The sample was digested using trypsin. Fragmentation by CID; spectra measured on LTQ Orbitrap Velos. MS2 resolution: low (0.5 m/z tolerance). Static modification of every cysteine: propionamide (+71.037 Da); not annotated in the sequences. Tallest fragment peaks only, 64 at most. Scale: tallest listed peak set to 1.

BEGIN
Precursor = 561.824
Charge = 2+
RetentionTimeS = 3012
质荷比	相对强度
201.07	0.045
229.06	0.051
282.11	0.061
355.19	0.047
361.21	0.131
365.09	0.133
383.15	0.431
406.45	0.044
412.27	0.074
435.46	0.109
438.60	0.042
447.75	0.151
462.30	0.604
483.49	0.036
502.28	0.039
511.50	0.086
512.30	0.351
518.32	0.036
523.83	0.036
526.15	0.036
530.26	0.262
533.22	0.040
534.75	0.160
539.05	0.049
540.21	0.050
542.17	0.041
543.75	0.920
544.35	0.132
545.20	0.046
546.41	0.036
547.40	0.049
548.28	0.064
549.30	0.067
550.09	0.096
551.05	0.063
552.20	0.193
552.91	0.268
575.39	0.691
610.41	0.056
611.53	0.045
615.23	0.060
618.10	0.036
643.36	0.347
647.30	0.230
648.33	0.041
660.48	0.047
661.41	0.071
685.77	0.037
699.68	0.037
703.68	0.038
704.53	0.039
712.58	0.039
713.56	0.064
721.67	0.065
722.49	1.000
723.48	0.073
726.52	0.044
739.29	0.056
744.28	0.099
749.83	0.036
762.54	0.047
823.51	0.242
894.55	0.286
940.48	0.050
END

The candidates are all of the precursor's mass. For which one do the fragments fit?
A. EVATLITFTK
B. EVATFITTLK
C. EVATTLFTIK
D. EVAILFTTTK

Candidate B: EVATFITTLK. Ion matches (b and y): 6 for A, 12 for B, 10 for C and 6 for D.

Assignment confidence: almost certain
Annotated peaks:
201.07 a2
229.06 b2
282.11 b3-H2O
361.21 y3
383.15 b4-H2O
412.27 y7++
447.75 y8++
462.30 y4
530.26 b5-H2O
548.28 b5
552.91 prec-H2O++
575.39 y5
643.36 b6-H2O
661.41 b6
704.53 y6-H2O
722.49 y6
723.48 y6 isotope
762.54 b7
823.51 y7
894.55 y8